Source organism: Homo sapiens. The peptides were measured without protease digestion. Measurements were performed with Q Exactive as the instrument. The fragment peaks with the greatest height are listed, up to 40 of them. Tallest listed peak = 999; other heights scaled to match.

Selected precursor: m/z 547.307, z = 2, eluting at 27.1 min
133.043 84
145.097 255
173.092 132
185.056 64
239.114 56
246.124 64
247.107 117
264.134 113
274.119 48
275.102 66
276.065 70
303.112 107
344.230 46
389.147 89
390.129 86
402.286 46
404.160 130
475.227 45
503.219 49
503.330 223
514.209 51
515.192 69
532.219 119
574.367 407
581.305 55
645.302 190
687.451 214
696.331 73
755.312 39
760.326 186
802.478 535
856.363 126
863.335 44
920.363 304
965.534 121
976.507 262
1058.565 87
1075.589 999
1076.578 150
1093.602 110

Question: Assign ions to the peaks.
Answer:
402.286,y3 +KRV
503.330,y4 +T
574.367,y5 +A
687.451,y6 +L
344.230,y6²⁺
802.478,y7 +D
965.534,y8 +Y
274.119,b2-H2O
275.102,b2-NH3
389.147,b3-H2O
390.129,b3-NH3
503.219,b4-NH3
264.134,a2
1093.602,precursor

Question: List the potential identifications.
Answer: {"QYDLATKRV": "99%"}
Further peaks fit a co-eluting peptide: GTACDIQTHM[Oxidation] (2+, m/z 546.73): y2 303.112, y3 404.160, y4 532.219, y5 645.302, y6 760.326, y7 863.335